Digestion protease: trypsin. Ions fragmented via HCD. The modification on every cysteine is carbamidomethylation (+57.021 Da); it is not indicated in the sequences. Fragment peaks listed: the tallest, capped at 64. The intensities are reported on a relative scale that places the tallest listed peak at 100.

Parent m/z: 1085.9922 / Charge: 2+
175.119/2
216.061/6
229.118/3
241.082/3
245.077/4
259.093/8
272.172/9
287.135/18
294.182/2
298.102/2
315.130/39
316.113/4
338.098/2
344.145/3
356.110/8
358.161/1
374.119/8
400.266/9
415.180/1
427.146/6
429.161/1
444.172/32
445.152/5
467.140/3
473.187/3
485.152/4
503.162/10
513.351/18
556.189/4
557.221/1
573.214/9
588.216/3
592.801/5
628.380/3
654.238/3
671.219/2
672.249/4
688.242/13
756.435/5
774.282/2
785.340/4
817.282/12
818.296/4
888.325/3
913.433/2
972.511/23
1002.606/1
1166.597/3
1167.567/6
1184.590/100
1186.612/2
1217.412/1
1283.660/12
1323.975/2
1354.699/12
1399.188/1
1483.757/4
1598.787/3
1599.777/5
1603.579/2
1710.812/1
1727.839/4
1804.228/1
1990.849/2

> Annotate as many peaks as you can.
y1 175.119
b2 216.061
internal VE 229.118
internal EE-H2O 241.082
internal ED 245.077
internal EE 259.093
y2 272.172
a3 287.135
internal DEA-H2O 298.102
b3 315.130
internal DEA 316.113
internal DVE 344.145
internal EED-H2O 356.110
internal VEE 358.161
internal EED 374.119
y3 400.266
internal DEAV 415.180
internal PDSE 429.161
b4 444.172
internal DVEE 473.187
internal EEDE 503.162
y4 513.351
internal PDSEQ 557.221
b5 573.214
y10++ 592.801
y5 628.380
internal PDSEQD 672.249
b6 688.242
y6 756.435
b7 817.282
b8 888.325
y8 972.511
y10-NH3 1167.567
y10 1184.590
y11 1283.660
y12 1354.699

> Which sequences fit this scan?
(carb)-GDVEEDEAVPDSEQDIKPR (99%)

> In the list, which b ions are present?
b2, b3, b4, b5, b6, b7 and b8.

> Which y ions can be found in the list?
y1, y2, y3, y4, y5, y6, y8, y10, y11 and y12.